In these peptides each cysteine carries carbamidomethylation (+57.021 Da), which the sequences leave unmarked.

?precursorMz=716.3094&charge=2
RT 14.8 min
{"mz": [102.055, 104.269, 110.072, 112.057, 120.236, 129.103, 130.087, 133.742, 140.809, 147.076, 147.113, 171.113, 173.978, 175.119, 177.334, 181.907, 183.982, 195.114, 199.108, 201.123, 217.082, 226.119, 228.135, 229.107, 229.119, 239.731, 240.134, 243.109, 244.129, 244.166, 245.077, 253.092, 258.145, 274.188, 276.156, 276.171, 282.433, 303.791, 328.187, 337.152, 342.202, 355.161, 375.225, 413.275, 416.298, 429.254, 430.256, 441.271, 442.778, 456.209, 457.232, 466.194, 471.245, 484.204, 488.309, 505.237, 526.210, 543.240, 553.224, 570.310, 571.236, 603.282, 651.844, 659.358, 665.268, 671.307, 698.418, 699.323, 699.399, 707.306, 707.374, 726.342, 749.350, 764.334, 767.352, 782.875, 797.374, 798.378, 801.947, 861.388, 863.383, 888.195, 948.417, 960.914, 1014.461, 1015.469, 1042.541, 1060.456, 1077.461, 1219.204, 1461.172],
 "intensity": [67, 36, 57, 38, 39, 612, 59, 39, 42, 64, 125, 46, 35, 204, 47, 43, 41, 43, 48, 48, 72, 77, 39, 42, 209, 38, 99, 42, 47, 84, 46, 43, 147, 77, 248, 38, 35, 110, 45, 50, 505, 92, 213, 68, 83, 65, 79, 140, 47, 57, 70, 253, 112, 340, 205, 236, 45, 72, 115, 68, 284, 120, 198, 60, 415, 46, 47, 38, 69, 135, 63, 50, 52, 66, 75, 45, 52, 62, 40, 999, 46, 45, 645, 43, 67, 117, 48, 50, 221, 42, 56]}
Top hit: [-17.0265]-QDKESPVCGGSER (0.90)
Modified residues: cyclisation to pyroglutamate on the N-terminus
Elemental formula: C56H90N18O24S
Theoretical neutral mass: 1430.6096 Da
Backbone bonds with an ion: 8 of 12
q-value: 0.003
From protein: Integrin beta (LOC116295643, A0A6P8I3A9)
Location: 585-597
Measured neutral mass: 1430.604 Da
Assignments: 861.39: y8 | 948.42: y9 | 665.27: y6 | 484.20: b4 | 571.24: b5 | 466.19: b4-H2O | 505.24: y5 | 1077.46: y10 | 175.12: y1 | 258.15: internal KE | 707.31: parent-H2O++ | 603.28: y11++ | 553.22: b5-H2O | 240.13: internal KE-H2O | 355.16: b3 | 767.35: b7 | 217.08: internal ES | 543.24: a5 | 102.06: E immonium | 764.33: y7 | 456.21: a4 | 749.35: b7-H2O | 337.15: b3-H2O | 244.13: internal DK

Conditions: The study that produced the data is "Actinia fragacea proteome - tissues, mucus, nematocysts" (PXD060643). Sample species: Actinia fragacea. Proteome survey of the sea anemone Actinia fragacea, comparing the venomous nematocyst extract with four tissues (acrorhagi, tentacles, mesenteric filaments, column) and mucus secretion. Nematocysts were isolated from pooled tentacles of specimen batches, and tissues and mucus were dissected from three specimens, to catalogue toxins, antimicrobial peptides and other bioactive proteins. Sample details: extract: SDT buffer protein extract, trypsin digest. Digestion of the proteins employed trypsin. Acquired on Q Exactive HF with HCD.